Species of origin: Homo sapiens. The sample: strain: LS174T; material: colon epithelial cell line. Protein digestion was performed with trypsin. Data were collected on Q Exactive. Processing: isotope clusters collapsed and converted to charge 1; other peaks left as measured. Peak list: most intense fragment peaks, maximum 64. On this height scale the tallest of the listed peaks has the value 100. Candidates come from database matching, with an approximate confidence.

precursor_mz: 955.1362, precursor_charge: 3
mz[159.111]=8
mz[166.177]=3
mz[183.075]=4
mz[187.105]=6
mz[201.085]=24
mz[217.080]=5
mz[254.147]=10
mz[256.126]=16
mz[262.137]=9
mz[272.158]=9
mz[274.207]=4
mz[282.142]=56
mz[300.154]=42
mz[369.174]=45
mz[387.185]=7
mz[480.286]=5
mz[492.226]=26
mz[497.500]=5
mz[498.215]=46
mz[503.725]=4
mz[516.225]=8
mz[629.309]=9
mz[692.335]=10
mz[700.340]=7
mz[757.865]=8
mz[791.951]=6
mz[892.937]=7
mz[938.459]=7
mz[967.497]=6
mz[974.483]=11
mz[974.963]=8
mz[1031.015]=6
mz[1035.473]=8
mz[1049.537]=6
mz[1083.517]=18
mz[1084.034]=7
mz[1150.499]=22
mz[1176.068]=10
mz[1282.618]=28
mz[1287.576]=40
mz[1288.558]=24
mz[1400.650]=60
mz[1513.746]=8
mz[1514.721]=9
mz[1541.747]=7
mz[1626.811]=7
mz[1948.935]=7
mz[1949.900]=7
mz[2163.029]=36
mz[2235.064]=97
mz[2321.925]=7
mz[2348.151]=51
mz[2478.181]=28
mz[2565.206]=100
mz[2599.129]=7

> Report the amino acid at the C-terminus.
Lysine, i.e. K.

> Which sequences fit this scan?
(+42.01)-ASVSELACIYSALILHDDEVTVTEDK [99%]

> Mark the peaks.
SV-CO internal 159.111 | b2-H2O 183.075 | SV internal 187.105 | b2 201.085 | SE internal 217.080 | y2 262.137 | a3 272.158 | b3-H2O 282.142 | b3 300.154 | b4-H2O 369.174 | b4 387.185 | y4 492.226 | b5-H2O 498.215 | b5 516.225 | b6 629.309 | y6 692.335 | b7 700.340 | y16++ 892.937 | y17++ 974.483 | y18++ 1031.015 | y9 1035.473 | y10 1150.499 | y23++ 1282.618 | y12 1400.650 | y14 1626.811 | y20 2235.064 | y21 2348.151

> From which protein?
Large ribosomal subunit protein P1 (RPLP1, P05386), residues 2 to 27.

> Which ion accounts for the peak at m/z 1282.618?
The peak at m/z 1282.618 is y23++: the last 23 residues (SELACIYSALILHDDEVTVTEDK), charge 2+.

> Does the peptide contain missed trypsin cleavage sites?
No missed cleavages.

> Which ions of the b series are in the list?
b2, b3, b4, b5, b6 and b7.